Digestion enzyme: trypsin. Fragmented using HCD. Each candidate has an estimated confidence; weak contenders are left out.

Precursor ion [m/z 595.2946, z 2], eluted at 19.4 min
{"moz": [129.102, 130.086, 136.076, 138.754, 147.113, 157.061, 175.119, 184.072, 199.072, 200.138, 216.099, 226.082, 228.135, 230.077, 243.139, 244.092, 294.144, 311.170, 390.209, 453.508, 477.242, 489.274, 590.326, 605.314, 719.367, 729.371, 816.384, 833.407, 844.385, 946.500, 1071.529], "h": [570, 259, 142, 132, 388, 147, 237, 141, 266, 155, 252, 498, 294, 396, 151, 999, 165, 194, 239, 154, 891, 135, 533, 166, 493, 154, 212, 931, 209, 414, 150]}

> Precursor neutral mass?
1188.575 Da, calculated as (m/z − 1.00728) × 2.

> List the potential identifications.
ENINEISTNR, 99%

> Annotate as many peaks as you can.
m/z 175.119: y1
m/z 390.209: y3
m/z 477.242: y4
m/z 590.326: y5
m/z 719.367: y6
m/z 833.407: y7
m/z 946.500: y8
m/z 244.092: b2
m/z 816.384: y7-NH3
m/z 226.082: b2-H2O
m/z 216.099: a2
m/z 200.138: NI-CO internal
m/z 228.135: NI internal

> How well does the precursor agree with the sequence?
Calculated m/z 595.2940 implies an error of +1.0 ppm.